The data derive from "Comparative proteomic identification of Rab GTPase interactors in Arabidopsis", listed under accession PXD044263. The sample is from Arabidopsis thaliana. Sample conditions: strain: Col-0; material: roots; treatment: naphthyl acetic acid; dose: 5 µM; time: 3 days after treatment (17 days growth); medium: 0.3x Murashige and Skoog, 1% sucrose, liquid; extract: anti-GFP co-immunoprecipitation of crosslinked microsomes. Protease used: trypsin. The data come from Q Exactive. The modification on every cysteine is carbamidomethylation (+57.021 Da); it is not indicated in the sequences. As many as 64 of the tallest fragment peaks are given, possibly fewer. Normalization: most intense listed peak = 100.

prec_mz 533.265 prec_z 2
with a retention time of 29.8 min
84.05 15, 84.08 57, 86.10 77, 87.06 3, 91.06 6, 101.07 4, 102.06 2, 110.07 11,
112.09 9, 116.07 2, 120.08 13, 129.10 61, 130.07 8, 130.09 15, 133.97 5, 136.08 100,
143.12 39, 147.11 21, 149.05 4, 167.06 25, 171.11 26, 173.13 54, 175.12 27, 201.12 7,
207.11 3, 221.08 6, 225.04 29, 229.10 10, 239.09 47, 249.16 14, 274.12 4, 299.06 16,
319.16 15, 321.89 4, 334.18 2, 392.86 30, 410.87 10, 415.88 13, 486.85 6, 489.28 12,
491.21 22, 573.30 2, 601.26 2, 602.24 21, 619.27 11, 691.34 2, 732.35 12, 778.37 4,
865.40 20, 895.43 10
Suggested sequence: VAYIQGDGDK (99%)
Mods: none
Molecular formula: C46H72N12O17
Intensity explained: 55%
Bond coverage: 6 of 9
Order not shown by the fragments: V1-A2, G6-D7, G8-D9
Fragment annotation: imm. Q-NH3 = 84.05, imm. K-NH3 = 84.08, imm. L/I = 86.10, imm. Q = 101.07, y(1)-H2O+ = 129.10, y(1)-NH3+ = 130.09, imm. Y = 136.08, a(2)+ = 143.12, y(1)+ = 147.11, b(2)+ = 171.11, y(3)+ = 319.16, b(3)+ = 334.18, y(5)+ = 491.21, y(6)-H2O+ = 601.26, y(6)-NH3+ = 602.24, y(6)+ = 619.27, y(7)+ = 732.35